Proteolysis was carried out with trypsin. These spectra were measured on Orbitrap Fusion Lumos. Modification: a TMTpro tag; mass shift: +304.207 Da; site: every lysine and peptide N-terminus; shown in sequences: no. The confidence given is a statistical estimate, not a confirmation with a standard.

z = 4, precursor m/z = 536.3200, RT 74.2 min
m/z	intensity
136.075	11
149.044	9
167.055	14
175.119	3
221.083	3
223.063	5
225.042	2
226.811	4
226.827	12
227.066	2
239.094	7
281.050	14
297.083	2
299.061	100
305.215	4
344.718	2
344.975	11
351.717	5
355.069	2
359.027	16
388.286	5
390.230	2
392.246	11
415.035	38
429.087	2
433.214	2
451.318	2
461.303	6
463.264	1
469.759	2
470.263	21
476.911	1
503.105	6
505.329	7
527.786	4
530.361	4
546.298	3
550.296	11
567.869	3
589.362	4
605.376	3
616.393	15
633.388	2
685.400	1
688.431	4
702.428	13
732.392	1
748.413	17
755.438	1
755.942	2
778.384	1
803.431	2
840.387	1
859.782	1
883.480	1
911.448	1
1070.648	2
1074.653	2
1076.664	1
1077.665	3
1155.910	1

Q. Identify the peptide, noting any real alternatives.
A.
* SIQDYPKPGILFR | 99%

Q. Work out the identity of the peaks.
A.
175.12 → y1
605.38 → y5
702.43 → y6
351.72 → y6++
567.87 → y7++
616.39 → y8++
755.44 → y10++
392.25 → b1
505.33 → b2
633.39 → b3
748.41 → b4
685.40 → y6-NH3
136.08 → imm Y
305.22 → whole tag
755.94 → y10++ 13C

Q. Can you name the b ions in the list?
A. b1, b2, b3 and b4.

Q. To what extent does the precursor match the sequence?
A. The calculated m/z equals 536.3196; accordingly, the error equals +0.7 ppm.

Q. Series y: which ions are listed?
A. y1, y5, y6, y7, y8 and y10.